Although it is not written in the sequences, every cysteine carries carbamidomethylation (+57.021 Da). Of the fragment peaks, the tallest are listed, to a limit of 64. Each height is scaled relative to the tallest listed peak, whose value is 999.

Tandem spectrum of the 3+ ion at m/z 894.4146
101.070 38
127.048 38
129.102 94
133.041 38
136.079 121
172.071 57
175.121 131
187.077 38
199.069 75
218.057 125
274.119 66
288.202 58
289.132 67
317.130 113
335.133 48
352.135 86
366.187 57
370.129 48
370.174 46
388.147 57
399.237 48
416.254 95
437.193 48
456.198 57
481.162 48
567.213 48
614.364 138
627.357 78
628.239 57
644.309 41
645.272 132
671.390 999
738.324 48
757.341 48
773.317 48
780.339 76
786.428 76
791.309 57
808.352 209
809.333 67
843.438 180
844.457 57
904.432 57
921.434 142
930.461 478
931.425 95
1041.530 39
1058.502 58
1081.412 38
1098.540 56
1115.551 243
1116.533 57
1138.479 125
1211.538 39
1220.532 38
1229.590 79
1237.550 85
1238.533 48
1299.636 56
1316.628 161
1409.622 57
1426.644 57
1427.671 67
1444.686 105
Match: KEDTGNYLCGVQSNGQSGDGPTQLR 0.99
Modified residues: only the fixed ones; Chemical formula: C108H173N35O43S; Backbone bonds with an ion: 16 of 24; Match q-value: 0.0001; Protein match: Polymeric immunoglobulin receptor (PIGR, P01832); Protein positions: 316-340; Taxon: Oryctolagus cuniculus; Residues the ladder does not order: K1-N6, C9-G10, G18-D19, P21-T22
Peak assignments: imm(Q) (101.070), imm(Y) (136.079), GN internal (172.071), y1+ (175.121), y2+ (288.202), CGV internal (317.130), GNY internal (335.133), DTGN internal (388.147), y3-NH3+ (399.237), y3+ (416.254), y5+ (614.364), b6+ (645.272), y6+ (671.390), b7-NH3+ (791.309), b7+ (808.352), y8+ (843.438), b8+ (921.434), y9+ (930.461), y10+ (1058.502), y11+ (1115.551), b10+ (1138.479), b11-NH3+ (1220.532), y12+ (1229.590), b11+ (1237.550), y13+ (1316.628), y14-H2O+ (1426.644), y14-NH3+ (1427.671), y14+ (1444.686)

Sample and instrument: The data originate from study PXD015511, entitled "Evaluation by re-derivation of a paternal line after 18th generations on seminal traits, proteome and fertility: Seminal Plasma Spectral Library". Sample from Oryctolagus cuniculus. The sample: strain: paternal line R; material: seminal plasma; extract: 1D SDS-PAGE gel slices, in-gel trypsin digest. Digested with trypsin. Tandem mass spectra were obtained on TripleTOF 5600.